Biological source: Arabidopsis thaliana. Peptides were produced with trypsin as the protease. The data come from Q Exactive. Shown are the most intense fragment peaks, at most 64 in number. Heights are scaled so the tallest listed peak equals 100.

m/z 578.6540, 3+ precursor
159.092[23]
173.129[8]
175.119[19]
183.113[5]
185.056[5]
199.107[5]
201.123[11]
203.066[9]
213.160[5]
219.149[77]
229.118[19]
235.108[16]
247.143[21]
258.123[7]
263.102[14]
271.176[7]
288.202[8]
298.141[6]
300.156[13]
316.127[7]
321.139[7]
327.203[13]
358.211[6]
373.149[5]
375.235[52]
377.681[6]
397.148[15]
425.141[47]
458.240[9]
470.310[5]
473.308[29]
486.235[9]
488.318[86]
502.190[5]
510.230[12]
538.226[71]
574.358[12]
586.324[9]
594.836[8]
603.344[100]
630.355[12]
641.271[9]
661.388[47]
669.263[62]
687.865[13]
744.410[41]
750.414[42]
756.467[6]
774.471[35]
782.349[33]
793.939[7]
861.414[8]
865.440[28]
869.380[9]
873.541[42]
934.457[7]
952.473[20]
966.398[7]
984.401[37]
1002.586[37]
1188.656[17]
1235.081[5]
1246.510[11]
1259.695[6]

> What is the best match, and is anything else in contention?
FVLDAWEVLSTPTKK (99%)

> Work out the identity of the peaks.
m/z 159.092: imm W
m/z 219.149: a2
m/z 247.143: b2
m/z 300.156: LDA internal
m/z 327.203: PTK internal
m/z 373.149: DAW internal
m/z 473.308: y4
m/z 486.235: LDAW internal
m/z 502.190: DAWE internal
m/z 574.358: y5
m/z 586.324: y10-NH3^2
m/z 594.836: y10^2
m/z 630.355: y11^2
m/z 661.388: y6
m/z 687.865: y12^2
m/z 744.410: y13^2
m/z 756.467: y7-H2O
m/z 774.471: y7
m/z 793.939: y14^2
m/z 861.414: b7
m/z 873.541: y8
m/z 1002.586: y9
m/z 1188.656: y10
m/z 1259.695: y11
Further peaks fit a co-eluting peptide: DDGHIMLSDFDLSLR (3+, m/z 578.61): y1 175.119, y2 288.202, y3 375.235, b4 425.141, y4 488.318, b5 538.226, y5 603.344, b6 669.263, y6 750.414, b7 782.349, y7 865.440, b8 869.380, y8 952.473, b11 1246.510